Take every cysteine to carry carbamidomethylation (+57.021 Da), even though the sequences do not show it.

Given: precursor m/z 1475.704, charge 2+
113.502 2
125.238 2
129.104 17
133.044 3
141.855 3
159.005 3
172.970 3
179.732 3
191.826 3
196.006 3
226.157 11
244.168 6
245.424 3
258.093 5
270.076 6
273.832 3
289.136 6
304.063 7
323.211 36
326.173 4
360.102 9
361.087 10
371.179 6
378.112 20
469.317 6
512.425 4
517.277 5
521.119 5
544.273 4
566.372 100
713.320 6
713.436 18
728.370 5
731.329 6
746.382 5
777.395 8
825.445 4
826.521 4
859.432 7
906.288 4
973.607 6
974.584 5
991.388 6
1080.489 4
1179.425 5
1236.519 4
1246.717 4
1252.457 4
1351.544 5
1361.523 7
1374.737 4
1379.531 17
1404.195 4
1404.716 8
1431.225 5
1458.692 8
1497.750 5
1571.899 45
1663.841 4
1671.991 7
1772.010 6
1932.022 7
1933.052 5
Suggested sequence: [+27.9949]-DCGCKPCICTVPEVSSVFIFPPKPK
Match probability: 80%
Ions assigned:
y1-H2O 129.104
immonium C(cam) 133.044
y2-H2O 226.157
y2 244.168
internal PC 258.093
internal CK 289.136
b2 304.063
internal PPK 323.211
internal VPE 326.173
b3 361.087
internal PCI 371.179
y4 469.317
b4 521.119
y5 566.372
y6 713.436
internal PCICTV 731.329
y7 826.521
b7 906.288
y8 973.607
b9 1179.425
y11 1246.717
a11 1351.544
b11-H2O 1361.523
b11 1379.531
y24++ 1404.195
y14 1571.899
y16 1772.010
y17 1932.022

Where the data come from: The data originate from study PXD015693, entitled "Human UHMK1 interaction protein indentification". The material is from Homo sapiens. Experimental condition: strain: HEK293T; material: cells; extract: anti-Flag M2 immunoprecipitate, SDS-PAGE gel; method: LCQ Classic ion trap MS/MS. Proteins were proteolysed with trypsin. Fragmentation used: HCD.